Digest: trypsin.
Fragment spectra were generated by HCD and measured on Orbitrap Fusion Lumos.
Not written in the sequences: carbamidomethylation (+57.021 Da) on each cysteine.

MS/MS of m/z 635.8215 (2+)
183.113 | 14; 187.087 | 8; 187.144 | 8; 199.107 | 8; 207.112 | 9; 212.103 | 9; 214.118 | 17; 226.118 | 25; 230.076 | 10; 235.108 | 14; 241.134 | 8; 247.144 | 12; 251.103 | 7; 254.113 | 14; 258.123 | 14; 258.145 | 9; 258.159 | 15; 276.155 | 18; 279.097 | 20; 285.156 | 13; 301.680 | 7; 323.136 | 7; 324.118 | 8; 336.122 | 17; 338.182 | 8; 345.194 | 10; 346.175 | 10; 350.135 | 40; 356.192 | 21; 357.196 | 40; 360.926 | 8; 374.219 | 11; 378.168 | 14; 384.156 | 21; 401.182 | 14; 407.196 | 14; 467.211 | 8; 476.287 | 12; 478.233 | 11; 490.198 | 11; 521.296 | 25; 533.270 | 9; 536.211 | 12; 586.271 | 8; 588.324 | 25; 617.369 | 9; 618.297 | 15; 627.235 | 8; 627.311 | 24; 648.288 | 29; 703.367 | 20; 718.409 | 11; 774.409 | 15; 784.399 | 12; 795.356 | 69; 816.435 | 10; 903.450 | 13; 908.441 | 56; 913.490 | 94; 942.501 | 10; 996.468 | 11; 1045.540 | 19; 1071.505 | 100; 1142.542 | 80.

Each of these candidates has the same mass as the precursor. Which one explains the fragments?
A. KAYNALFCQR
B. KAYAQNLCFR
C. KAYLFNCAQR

Choose C, KAYLFNCAQR. Counting the matched b and y ions gives 3 for A, 3 for B and 7 for C.

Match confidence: almost certain
Labelled peaks: 374.22 -> y3; 648.29 -> y5; 795.36 -> y6; 908.44 -> y7; 1071.51 -> y8; 1142.54 -> y9; 476.29 -> b4; 183.11 -> b2-NH3; 345.19 -> b3-H2O; 346.18 -> b3-NH3; 627.31 -> precursor-NH3++